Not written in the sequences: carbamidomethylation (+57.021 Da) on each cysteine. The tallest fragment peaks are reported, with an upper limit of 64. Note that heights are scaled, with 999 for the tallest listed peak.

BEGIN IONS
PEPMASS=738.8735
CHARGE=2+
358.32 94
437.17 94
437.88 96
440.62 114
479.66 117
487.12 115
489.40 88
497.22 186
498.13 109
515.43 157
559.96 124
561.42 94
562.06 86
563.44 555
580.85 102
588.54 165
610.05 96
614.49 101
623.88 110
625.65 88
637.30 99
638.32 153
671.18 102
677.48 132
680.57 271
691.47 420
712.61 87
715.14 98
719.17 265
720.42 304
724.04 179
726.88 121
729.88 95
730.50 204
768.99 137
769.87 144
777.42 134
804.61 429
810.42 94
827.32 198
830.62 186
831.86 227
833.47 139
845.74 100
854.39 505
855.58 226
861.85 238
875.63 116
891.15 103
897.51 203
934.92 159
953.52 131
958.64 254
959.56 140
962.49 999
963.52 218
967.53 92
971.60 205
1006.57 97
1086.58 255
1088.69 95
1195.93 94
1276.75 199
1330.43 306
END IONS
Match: AENSLSALQGEMVK [near certain, 99%]
PTMs: none | Mass error: +2.3 ppm | Intensity explained: 32% | Bonds covered: 7 of 13 | Order not fixed by the main ion series: A1-E2, N3-L5, E11-K14
Ion assignments:
ion	m/z
b5	515.43
y5	563.44
y6	691.47
p-H2O²⁺	729.88
y7	804.61
y8	875.63
b9-NH3	897.51
b10-H2O	953.52
y9	962.49
y9 M+1	963.52
b10	971.60
y12	1276.75

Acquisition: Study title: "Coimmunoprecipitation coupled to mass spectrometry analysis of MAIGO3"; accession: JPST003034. The sample under study is from Arabidopsis thaliana. Proteins were subjected to digestion with trypsin. Mass spectrometer used: LTQ Orbitrap. Fragment tolerance: 0.5 m/z.